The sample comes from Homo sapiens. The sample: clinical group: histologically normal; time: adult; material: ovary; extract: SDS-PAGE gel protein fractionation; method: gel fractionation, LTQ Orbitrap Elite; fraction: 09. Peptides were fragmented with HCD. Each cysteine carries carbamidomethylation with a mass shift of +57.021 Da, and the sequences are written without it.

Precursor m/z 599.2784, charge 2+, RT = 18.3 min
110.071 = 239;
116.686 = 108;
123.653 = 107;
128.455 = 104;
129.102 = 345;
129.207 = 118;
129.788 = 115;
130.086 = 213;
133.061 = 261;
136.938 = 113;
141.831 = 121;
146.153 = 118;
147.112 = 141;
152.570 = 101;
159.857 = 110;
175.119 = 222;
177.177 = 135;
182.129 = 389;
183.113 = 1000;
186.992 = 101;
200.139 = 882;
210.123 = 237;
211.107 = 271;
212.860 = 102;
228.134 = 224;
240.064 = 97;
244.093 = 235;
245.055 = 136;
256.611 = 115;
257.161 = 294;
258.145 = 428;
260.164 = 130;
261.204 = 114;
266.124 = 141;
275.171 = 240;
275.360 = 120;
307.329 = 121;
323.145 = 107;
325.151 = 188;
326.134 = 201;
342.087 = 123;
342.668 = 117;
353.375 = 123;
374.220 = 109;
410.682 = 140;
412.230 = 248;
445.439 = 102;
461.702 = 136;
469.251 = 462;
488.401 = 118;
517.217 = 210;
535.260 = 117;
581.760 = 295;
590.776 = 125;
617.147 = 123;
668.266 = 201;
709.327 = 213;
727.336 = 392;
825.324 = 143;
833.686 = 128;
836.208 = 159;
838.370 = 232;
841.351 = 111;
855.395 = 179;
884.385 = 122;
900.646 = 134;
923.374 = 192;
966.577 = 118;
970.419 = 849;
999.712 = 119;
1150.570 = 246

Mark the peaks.
147.11 [y(1) +K]; 275.17 [y(2) +Q]; 412.23 [y(3) +H]; 469.25 [y(4) +G]; 727.34 [y(6) +EE]; 855.40 [y(7) +Q]; 970.42 [y(8) +D]; 228.13 [b(2) +QV]; 129.10 [y(1)-H2O]; 130.09 [y(1)-NH3]; 257.16 [y(2)-H2O]; 258.15 [y(2)-NH3]; 709.33 [y(6)-H2O]; 838.37 [y(7)-NH3]; 210.12 [b(2)-H2O]; 211.11 [b(2)-NH3]; 325.15 [b(3)-H2O]; 326.13 [b(3)-NH3]; 517.22 [b(9)-H2O++]; 200.14 [a(2)]; 244.09 [internal DQ]; 266.12 [internal HQ]; 323.15 [internal GHQ]; 110.07 [immonium H]

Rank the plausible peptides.
1) QVDQEEGHQK | 0.99

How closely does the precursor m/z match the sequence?
Error in ppm: +0.1 (calculated m/z 599.2784).

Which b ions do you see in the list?
b2.